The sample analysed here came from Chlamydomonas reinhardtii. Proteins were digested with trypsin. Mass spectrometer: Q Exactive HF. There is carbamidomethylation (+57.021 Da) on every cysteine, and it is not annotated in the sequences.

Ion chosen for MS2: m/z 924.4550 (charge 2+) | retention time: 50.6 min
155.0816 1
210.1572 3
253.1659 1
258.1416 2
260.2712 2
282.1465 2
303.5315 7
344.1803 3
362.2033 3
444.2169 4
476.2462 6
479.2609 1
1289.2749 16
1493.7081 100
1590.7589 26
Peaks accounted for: y3 +SQK 362.2033, y4 +N 476.2462, y13 1493.7081, y14 +P 1590.7589, b3 +SLG 258.1416, GP internal 155.0816, PPS internal 282.1465
Proposed peptides:
1) SLGPPSEDDLTFINSQK, high, 90%
Precursor error: +0.3 ppm
Matched intensity: 79%
Bonds covered: 4 of 16
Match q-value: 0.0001
Residues the ladder does not order: S1-G3, P5-I13, S15-K17